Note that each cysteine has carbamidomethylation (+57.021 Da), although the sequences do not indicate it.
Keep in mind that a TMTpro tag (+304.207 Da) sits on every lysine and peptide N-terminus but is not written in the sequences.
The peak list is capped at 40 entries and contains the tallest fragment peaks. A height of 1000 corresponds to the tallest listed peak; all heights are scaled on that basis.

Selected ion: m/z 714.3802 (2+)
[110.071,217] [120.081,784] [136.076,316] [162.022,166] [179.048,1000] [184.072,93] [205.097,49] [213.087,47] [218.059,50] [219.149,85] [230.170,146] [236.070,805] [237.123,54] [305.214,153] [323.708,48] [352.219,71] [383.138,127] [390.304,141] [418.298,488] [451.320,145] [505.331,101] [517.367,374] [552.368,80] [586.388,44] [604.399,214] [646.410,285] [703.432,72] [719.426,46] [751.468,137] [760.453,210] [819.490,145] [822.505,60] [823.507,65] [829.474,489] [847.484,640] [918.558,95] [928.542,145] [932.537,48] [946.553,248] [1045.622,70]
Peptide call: LVEGGSVVFGC (confidence 0.99)
Modified residues: only the fixed ones
Theoretical neutral mass: 1426.7451 Da
Share of listed intensity explained: 74%
Bonds covered: 10 of 10
Termini: one end was not made by the enzyme
Matched peaks: imm(F) at 120.081; y1 at 179.048; internal FG at 205.097; y2-H2O at 218.059; y2 at 236.070; whole tag at 305.214; y3 at 383.138; a1 at 390.304; b1 at 418.298; b2 at 517.367; b3 at 646.410; b4 at 703.432; b5 at 760.453; a6 at 819.490; b6-H2O at 829.474; b6 at 847.484; a7 at 918.558; b7-H2O at 928.542; b7 at 946.553; b8 at 1045.622

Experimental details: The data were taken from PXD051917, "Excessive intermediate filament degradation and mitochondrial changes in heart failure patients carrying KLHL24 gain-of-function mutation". The biological source of the sample is Homo sapiens. The digest was prepared with trypsin. Spectra were recorded on Orbitrap Exploris 480 using HCD fragmentation.